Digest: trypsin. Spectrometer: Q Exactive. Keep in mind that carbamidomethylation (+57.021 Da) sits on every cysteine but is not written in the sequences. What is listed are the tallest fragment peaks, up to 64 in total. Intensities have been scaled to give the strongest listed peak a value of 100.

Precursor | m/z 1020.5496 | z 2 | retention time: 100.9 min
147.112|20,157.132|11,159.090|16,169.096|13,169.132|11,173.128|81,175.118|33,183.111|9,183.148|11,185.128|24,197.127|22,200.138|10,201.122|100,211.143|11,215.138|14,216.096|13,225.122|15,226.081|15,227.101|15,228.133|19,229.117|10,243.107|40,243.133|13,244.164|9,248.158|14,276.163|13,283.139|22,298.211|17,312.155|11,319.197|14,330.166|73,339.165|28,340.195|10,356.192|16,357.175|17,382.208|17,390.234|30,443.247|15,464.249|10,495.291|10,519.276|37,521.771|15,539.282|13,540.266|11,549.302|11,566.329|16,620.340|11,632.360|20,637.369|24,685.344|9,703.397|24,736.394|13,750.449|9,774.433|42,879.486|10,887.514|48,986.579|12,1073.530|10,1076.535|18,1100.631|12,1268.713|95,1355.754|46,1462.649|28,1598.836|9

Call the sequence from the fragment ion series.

The uncharged mass of the precursor at m/z 1020.5496 (2+) is 2039.085 Da.

y ladder, starting at 19.018 for water plus a proton, read from the C-terminus:
y1 147.112: +128.094 = K
y2 248.158: +101.046 = T
y3 319.197: +71.039 = A
y4 390.234: +71.037 = A
y5 519.276: +129.042 = E
y6 632.360: +113.084 = L/I
y7 703.397: +71.037 = A
y8 774.433: +71.036 = A
y9 887.514: +113.081 = L/I
y10 986.579: +99.065 = V
y11 1100.631: +114.052 = N
y13 1268.713: +168.082 = a gap that may be A + P (this step gives no order)
y14 1355.754: +87.041 = S
What is left from the last y ion to MH+: 684.34 = a gap, left open

We read the b series from the N-terminus, starting from a proton (1.007):
b2 201.122: +200.115 = a gap that may be L/I + S, or T + V (this step gives no order)
b3 330.166: +129.044 = E
b4 443.247: +113.081 = L/I
b6 685.344: +242.097 = a gap that may be N + Q (this step gives no order)

What the steps support is <gap 200.115>EL<gap 242.097>S<gap 168.082>NVLAALEAATK; they leave the rest open. L = Leu or Ile.

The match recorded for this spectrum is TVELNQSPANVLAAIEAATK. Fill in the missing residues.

200.115: TV, 200.116 by calculation
242.097: NQ, 242.102 by calculation
168.082: PA, 168.090 by calculation
Peptide mass: 2039.090 Da (calculated).

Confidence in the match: 99%
Peak labels: 147.112 y1 | 248.158 y2 | 319.197 y3 | 390.234 y4 | 519.276 y5 | 632.360 y6 | 703.397 y7 | 774.433 y8 | 887.514 y9 | 986.579 y10 | 1100.631 y11 | 1268.713 y13 | 1355.754 y14 | 201.122 b2 | 330.166 b3 | 443.247 b4 | 685.344 b6 | 183.111 b2-H2O | 312.155 b3-H2O | 539.282 b5-H2O | 540.266 b5-NH3 | 173.128 a2 | 157.132 int(LA-CO) | 169.096 int(PA) | 185.128 int(LA) | 200.138 int(LN-CO) | 215.138 int(EL-CO) | 216.096 int(QS) | 225.122 int(EL-H2O) | 228.133 int(LN) | 229.117 int(VE) | 243.107 int(NQ) | 243.133 int(EL) | 283.139 int(PAN) | 339.165 int(ELN-H2O) | 356.192 int(LNQ) | 357.175 int(ELN) | 382.208 int(PANV) | 495.291 int(PANVL) | 566.329 int(PANVLA)